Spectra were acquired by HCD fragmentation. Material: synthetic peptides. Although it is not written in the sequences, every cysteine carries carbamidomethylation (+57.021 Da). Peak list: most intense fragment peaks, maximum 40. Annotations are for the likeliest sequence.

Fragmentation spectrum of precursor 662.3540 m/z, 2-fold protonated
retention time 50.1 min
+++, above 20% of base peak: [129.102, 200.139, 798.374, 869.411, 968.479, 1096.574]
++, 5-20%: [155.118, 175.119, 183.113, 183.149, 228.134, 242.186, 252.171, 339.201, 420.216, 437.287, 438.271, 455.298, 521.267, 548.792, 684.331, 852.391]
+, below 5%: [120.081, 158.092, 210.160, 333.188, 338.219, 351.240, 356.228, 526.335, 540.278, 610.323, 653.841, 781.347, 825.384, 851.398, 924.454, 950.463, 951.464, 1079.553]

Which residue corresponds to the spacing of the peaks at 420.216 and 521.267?
The residue mass of threonine (T) is 101.048, which matches the gap of 101.051.

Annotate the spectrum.
y1-17 = 158.09, y1 = 175.12, a2 = 200.14, b2 = 228.13, LK internal = 242.19, y3 = 333.19, b3-18 = 338.22, b3-17 = 339.20, b3 = 356.23, y4 = 420.22, b4-18 = 437.29, b4-17 = 438.27, b4 = 455.30, y5 = 521.27, b5 = 526.34, y10-17^2+ = 540.28, y10^2+ = 548.79, prec-17^2+ = 653.84, y6 = 684.33, y7-17 = 781.35, y7 = 798.37, y8-18 = 851.40, y8-17 = 852.39, y8 = 869.41, y9-18 = 950.46, y9 = 968.48, y10-17 = 1079.55, y10 = 1096.57

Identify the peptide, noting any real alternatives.
NLKVANYTSTGR
Probability: 99%
Runners-up: none found

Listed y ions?
y1, y3, y4, y5, y6, y7, y8, y9 and y10.